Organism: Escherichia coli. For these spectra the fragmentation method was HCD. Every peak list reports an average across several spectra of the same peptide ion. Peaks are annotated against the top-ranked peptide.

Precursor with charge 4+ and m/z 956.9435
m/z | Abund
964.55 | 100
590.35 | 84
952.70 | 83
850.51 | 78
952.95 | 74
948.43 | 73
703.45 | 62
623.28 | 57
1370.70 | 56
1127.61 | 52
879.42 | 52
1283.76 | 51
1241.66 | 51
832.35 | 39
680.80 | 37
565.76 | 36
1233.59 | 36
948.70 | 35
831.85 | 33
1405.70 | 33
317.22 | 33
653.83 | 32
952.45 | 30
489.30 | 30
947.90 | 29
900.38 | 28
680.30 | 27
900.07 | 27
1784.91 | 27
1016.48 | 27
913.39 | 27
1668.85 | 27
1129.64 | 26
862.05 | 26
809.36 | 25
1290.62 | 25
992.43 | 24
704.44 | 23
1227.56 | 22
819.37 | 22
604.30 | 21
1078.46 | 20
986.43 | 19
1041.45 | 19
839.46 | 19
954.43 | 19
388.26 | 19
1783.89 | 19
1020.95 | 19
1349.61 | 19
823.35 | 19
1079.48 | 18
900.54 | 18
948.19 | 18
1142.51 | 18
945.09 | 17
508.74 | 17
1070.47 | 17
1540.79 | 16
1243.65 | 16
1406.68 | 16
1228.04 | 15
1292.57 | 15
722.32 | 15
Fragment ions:
y3	317.22
y4	388.26
y5	489.30
b9(2+)	508.74
b10(2+)	565.76
y6	590.35
b11(2+)	623.28
b12(2+)	680.80
y7	703.45
y7+i	704.44
b13-18(2+)	722.32
b15-18(2+)	823.35
b15(2+)	832.35
y8	850.51
b24(3+)	862.05
b8	879.42
b25(3+)	900.07
parent-18(4+)	952.45
parent-17(4+)	952.70
parent-17(4+)+i	952.95
b26(3+)	954.43
y9	964.55
b27(3+)	992.43
b9	1016.48
b28(3+)	1041.45
b19-17(2+)	1070.47
y10	1127.61
b11-18	1227.56
b23(2+)	1228.04
y11	1241.66
y24(2+)	1290.62
b24(2+)	1292.57
b25(2+)	1349.61
y12	1370.70
y14	1540.79
y16	1668.85
y17	1783.89
y17+i	1784.91
Best hit: KGNTSLYDHNN[Deamidated]N[Deamidated]TSDYSKN[Deamidated]GAGIENYNFITTAGLK [0.80]; alternatively KGNTSLYDHN[Deamidated]NN[Deamidated]TSDYSKN[Deamidated]GAGIENYNFITTAGLK [0.15]
Protein's organism: Escherichia coli